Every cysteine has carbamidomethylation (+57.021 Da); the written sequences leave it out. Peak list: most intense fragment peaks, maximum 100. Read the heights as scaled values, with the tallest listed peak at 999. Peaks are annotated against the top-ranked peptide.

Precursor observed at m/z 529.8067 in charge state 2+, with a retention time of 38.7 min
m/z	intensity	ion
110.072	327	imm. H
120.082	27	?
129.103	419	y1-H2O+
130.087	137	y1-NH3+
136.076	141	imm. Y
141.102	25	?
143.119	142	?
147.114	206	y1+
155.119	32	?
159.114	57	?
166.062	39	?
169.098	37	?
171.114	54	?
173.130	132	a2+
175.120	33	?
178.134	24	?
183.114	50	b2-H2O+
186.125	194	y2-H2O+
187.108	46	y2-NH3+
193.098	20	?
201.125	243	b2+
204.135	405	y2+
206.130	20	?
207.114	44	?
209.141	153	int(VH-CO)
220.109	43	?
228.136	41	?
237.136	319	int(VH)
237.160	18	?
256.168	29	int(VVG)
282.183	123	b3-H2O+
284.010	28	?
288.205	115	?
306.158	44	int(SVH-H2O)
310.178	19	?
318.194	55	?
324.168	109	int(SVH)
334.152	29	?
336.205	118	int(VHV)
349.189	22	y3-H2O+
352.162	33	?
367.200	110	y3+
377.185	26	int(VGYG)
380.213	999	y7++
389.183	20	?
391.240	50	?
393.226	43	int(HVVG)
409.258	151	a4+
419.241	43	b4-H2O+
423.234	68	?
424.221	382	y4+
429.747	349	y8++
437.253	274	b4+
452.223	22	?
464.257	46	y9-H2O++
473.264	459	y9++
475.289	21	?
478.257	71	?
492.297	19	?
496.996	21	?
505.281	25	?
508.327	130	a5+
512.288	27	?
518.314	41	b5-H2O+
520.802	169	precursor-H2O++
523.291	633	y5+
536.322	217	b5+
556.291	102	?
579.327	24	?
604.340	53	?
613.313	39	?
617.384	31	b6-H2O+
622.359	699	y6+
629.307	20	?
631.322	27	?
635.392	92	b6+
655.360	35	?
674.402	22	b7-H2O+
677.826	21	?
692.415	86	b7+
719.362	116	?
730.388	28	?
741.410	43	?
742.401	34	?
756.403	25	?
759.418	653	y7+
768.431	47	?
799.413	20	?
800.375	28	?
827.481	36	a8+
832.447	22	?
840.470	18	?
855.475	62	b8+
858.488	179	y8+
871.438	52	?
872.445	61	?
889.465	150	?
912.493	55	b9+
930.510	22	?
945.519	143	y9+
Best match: LSVHVVGYGK
Match confidence: 99%
Mods: none
Precursor error: +6.4 ppm
Explained intensity: 80%
Bond coverage: 9 of 9
Measured neutral mass: 1057.599 Da
Stretches of unproven order: none

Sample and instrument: Origin (species): Homo sapiens. Fragment ions were generated by HCD.